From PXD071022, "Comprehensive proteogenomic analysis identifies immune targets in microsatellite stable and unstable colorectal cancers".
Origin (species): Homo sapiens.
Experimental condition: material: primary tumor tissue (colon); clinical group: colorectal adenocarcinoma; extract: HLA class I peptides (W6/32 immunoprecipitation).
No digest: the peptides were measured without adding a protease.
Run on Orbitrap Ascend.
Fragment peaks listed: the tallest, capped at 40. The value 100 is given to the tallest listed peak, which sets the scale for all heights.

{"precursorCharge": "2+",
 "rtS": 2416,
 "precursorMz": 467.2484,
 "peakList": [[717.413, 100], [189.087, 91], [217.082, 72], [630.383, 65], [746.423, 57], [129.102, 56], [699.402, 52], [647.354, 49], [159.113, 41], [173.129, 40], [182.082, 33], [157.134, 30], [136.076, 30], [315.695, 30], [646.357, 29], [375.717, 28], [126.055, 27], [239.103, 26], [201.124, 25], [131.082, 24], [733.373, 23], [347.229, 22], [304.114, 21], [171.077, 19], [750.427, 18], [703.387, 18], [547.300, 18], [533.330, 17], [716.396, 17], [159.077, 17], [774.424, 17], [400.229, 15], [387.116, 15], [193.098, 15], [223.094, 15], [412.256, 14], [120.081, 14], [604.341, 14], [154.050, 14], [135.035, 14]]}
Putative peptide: SESPSVKSL (prob. 0.99)
PTMs: none
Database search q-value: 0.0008
From protein: Oxidoreductase NAD-binding domain-containing protein 1 (OXNAD1, Q96HP4)
Precursor neutral mass: 932.482 Da
Order not fixed by the main ion series: S1-E2, S5-V6, K7-L9
Identified fragments:
y7: 717.413
a2: 189.087
b2: 217.082
y6: 630.383
y7-H2O: 699.402
y6²⁺: 315.695
y2-H2O: 201.124
y3: 347.229
b3: 304.114
y5: 533.330
int. PSVK: 412.256